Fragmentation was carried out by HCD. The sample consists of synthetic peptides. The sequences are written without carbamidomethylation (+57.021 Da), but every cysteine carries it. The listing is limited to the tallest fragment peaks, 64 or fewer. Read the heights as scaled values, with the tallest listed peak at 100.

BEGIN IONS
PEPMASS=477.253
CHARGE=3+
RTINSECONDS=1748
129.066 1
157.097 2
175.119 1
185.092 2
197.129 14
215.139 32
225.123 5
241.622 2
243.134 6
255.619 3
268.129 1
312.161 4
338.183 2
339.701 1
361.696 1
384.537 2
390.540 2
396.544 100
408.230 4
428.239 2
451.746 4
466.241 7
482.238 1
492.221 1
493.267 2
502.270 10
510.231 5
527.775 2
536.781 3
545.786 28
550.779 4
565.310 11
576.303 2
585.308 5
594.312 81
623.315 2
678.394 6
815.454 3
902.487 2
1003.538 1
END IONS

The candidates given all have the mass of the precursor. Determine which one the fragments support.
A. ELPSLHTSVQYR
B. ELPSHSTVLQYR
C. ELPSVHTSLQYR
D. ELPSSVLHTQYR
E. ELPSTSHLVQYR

E, i.e. ELPSTSHLVQYR. How many b and y ions does each candidate match? 9 for A, 10 for B, 8 for C, 8 for D and 15 for E.

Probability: 0.99
Fragment matches:
- 396.544: y10^3
- 594.312: y10^2
- 215.139: a2
- 545.786: y9^2
- 565.310: y4
- 502.270: y8^2
- 466.241: y3
- 678.394: y5
- 243.134: b2
- 510.231: PSTSH internal
- 225.123: b2-H2O
- 585.308: y10-H2O^2
- 451.746: y7^2
- 408.230: y6^2
- 536.781: y9-H2O^2
- 815.454: y6
- 623.315: PSTSHL internal
- 338.183: y2
- 493.267: y8-H2O^2
- 185.092: PS internal
- 157.097: PS-CO internal
- 902.487: y7
- 1003.538: y8
- 175.119: y1
- 339.701: y5^2